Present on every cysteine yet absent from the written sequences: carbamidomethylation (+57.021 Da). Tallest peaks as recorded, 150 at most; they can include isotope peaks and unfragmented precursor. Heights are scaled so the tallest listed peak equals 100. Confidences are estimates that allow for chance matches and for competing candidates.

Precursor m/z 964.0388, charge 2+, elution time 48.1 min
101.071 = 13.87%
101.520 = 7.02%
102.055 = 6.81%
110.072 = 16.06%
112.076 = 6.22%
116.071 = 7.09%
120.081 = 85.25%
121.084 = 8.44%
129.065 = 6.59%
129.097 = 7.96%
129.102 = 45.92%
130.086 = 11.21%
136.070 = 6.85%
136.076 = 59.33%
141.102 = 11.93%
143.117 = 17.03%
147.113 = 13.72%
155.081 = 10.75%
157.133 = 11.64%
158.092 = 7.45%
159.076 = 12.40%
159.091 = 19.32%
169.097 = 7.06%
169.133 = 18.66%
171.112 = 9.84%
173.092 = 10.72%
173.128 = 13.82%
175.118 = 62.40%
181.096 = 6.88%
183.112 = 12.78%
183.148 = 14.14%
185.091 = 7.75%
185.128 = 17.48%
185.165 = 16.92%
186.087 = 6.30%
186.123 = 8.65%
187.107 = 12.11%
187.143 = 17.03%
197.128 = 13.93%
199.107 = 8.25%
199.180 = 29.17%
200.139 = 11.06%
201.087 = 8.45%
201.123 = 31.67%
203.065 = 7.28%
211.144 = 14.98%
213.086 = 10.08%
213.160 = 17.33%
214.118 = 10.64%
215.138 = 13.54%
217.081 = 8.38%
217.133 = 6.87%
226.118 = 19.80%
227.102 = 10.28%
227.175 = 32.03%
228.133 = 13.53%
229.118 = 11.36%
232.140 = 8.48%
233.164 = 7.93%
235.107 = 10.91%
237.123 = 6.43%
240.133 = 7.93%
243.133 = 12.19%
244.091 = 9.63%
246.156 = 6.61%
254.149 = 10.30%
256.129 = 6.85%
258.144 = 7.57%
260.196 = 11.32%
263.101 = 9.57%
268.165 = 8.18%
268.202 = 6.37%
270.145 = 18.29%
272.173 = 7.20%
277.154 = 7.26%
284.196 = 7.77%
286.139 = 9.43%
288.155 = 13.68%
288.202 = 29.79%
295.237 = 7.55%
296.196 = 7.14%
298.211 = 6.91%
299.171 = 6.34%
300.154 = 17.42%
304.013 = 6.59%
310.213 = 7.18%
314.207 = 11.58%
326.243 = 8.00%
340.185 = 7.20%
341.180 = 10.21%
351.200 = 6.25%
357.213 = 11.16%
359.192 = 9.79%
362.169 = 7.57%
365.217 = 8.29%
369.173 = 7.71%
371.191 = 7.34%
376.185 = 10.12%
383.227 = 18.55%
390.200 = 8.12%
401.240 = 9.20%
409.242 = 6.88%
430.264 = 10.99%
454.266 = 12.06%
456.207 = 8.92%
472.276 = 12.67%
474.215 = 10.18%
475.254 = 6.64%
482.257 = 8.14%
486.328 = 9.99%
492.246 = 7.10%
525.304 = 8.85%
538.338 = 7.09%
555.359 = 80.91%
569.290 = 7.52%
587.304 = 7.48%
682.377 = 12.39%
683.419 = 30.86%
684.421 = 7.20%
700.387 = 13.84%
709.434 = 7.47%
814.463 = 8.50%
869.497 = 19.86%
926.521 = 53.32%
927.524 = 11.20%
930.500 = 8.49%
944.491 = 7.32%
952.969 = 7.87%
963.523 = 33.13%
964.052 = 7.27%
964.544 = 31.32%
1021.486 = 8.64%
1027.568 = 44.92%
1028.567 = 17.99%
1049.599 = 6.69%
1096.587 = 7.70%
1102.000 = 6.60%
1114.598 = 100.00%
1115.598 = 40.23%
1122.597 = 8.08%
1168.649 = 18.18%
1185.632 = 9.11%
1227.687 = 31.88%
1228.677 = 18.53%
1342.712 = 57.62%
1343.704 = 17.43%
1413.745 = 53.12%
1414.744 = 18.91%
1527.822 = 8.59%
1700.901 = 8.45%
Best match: LLSSLADLSTGWQPAVLR, 99%
PTMs: none | Share of listed intensity explained: 51% | Backbone bonds with an ion: 14 of 17 | Precursor neutral mass: 1926.063 Da
Assignments:
1114.598	y10
555.359	y5
175.118	y1
1342.712	y12
926.521	y8
1413.745	y13
1027.568	y9
1115.598	y10+i
227.175	b2
1227.687	y11
201.123	internal LS
683.419	y6
288.202	y2
199.180	a2
869.497	y7
226.118	internal QP
159.091	immonium W
1414.744	y13+i
383.227	b4-H2O
270.145	internal LSS-H2O
1028.567	y9+i
185.128	internal LA
1343.704	y12+i
300.154	internal LAD
213.160	internal VL
143.117	internal AV-CO
185.165	internal VL-CO
101.071	immonium Q
700.387	b7
173.128	internal LS-CO
288.155	internal LSS
183.112	internal LS-H2O
159.076	internal TG
682.377	b7-H2O
141.102	internal PA-CO
157.133	internal LA-CO
314.207	b3
229.118	internal DL
927.524	y8+i
171.112	internal AV
359.192	internal SSLA
401.240	b4
1700.901	y16
268.165	internal PAV
284.196	internal AVL
1096.587	y10-H2O
158.092	y1-NH3
684.421	y6+i
296.196	b3-H2O
538.338	y5-NH3
169.097	internal PA

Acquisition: Sample details: organism: Homo sapiens; material: ancient dental calculus; protein fraction: insoluble (GuHCl). Protein cleavage by trypsin.